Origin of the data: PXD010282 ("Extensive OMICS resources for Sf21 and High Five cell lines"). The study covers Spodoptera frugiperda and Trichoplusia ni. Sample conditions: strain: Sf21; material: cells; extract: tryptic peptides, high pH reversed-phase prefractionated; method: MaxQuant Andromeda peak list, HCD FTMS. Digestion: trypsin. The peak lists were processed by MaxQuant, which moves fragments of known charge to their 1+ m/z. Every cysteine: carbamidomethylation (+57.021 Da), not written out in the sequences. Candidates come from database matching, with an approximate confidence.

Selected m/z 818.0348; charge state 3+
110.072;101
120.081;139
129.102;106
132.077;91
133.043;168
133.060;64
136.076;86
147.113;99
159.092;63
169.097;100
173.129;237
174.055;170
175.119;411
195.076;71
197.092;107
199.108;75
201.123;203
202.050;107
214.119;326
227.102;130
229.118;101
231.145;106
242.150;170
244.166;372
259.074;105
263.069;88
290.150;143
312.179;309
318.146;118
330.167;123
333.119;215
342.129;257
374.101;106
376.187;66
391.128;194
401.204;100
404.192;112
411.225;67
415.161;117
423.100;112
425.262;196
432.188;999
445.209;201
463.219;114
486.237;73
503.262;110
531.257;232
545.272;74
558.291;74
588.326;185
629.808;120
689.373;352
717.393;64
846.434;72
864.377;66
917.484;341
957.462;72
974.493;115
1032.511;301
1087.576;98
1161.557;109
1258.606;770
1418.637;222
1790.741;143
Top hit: VNW[Dioxidation]VIQM[Oxidation]DCPEDVETYIHR
Assignment confidence: 90%
Calculated monoisotopic mass: 2451.0835 Da
Precursor mass error: -0.4 ppm
Explained intensity: 72%
Observed mass: 2451.083 Da
Stretches of unproven order: V1-N2, I5-D8, V13-E14
What each peak is: y1 175.119 | y2 312.179 | y3 425.262 | y4 588.326 | y5 689.373 | y7 917.484 | y8 1032.511 | y9 1161.557 | y10 1258.606 | y10^2 629.808 | y11 1418.637 | b2 214.119 | b3 432.188 | b4 531.257 | y14-18 1790.741 | b2-17 197.092 | b3-17 415.161 | a3 404.192 | a4 503.262 | internal-PE-28 199.108 | internal-VE-28 201.123 | internal-PE 227.102 | internal-VE 229.118 | internal-IQ 242.150 | internal-M[Oxidation]D 263.069 | internal-W[Dioxidation]V-28 290.150 | internal-W[Dioxidation]V 318.146 | internal-VET 330.167 | internal-NW[Dioxidation] 333.119 | internal-PED 342.129 | internal-QM[Oxidation]D 391.128 | internal-M[Oxidation]DC 423.100 | internal-NW[Dioxidation]VI 545.272 | H immonium 110.072 | C(cam) immonium 133.043 | Y immonium 136.076 | W immonium 159.092